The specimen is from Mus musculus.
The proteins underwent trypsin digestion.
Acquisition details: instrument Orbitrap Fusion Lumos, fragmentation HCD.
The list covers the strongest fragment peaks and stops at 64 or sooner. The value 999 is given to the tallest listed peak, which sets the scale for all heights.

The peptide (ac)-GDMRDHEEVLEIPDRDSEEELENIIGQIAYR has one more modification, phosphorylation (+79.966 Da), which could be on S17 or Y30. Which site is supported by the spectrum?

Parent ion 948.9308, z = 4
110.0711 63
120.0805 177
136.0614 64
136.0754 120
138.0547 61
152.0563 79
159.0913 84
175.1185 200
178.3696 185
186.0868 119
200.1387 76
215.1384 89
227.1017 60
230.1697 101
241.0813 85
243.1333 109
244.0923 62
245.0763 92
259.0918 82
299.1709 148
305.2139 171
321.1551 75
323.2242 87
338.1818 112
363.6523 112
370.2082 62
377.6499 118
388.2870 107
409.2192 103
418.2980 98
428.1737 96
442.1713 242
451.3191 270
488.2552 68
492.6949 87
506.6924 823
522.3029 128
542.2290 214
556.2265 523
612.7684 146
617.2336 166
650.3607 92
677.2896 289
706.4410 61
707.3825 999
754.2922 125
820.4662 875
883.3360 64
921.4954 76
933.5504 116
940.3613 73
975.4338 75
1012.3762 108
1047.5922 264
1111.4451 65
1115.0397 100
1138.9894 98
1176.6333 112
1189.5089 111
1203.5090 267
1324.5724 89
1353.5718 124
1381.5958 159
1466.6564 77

Compatible with y6 at 707.3825, y7 at 820.4662 and y9 at 1047.5922: S17. Not compatible: Y30. The modification lies on S17, hence (ac)-GDMRDHEEVLEIPDRDS(ph)EEELENIIGQIAYR.

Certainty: high
Labelled peaks: 110.0711 [immonium H] | 136.0754 [immonium Y] | 175.1185 [y1] | 186.0868 [int(GQ)] | 215.1384 [int(LE-CO)] | 241.0813 [int(EE-H2O)] | 243.1333 [int(LE)] | 244.0923 [int(EN)] | 259.0918 [int(EE)] | 299.1709 [int(IGQ)] | 321.1551 [y2-NH3] | 338.1818 [y2] | 370.2082 [int(GQIA)] | 377.6499 [b6^2] | 409.2192 [y3] | 442.1713 [b7^2] | 506.6924 [b8^2] | 522.3029 [y4] | 556.2265 [b9^2] | 612.7684 [b10^2] | 617.2336 [b5] | 650.3607 [y5] | 677.2896 [b11^2] | 707.3825 [y6] | 754.2922 [b6] | 820.4662 [y7] | 883.3360 [b7] | 933.5504 [y8] | 975.4338 [b16^2] | 1012.3762 [b8] | 1047.5922 [y9] | 1111.4451 [b9] | 1115.0397 [y19-H3PO4^2] | 1138.9894 [b19-H3PO4^2] | 1176.6333 [y10] | 1203.5090 [b20-H3PO4^2] | 1324.5724 [b22-H3PO4^2] | 1353.5718 [b11] | 1381.5958 [b23-H3PO4^2] | 1466.6564 [b12]